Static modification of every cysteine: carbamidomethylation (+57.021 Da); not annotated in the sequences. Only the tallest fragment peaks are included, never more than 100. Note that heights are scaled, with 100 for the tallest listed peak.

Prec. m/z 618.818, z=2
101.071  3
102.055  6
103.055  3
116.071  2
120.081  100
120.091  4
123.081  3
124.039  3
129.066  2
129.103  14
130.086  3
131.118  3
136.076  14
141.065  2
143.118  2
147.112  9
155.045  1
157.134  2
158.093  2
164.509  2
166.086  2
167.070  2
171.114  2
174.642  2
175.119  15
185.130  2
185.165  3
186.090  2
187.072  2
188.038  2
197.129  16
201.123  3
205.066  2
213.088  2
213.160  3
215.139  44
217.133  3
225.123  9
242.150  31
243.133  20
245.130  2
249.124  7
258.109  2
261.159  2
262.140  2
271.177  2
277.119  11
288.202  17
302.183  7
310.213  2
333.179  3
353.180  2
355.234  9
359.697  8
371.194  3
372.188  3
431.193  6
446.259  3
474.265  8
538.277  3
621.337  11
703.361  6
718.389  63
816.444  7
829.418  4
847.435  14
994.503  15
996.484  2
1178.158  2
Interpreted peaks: 102.055 (a1) | 120.081 (imm. F) | 158.093 (y1-NH3) | 175.119 (y1) | 187.072 (internal-GE) | 215.139 (a2) | 217.133 (internal-PF-CO) | 225.123 (b2-H2O) | 243.133 (b2) | 245.130 (internal-PF) | 249.124 (internal-FE-CO) | 261.159 (internal-LF) | 271.177 (y2-NH3) | 277.119 (internal-FE) | 288.202 (y2) | 359.697 (y6²⁺) | 372.188 (b3-H2O) | 431.193 (internal-EPFG) | 474.265 (y4) | 621.337 (y5) | 718.389 (y6) | 829.418 (y7-H2O) | 847.435 (y7) | 994.503 (y8)
Call: ELFEPFGEIR
Match confidence: almost certain
Formula: C58H85N13O17
Monoisotopic mass: 1235.6186 Da
Explained intensity: 66%
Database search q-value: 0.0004

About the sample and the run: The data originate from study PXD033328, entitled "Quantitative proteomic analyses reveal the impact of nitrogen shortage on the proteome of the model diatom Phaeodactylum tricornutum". This one is from Phaeodactylum tricornutum. Sample conditions: strain: Pt1 CCMP2561; material: cells; time: 7 days. The proteins underwent trypsin digestion. Instrument used: Q Exactive HF. Fragmentation used: HCD.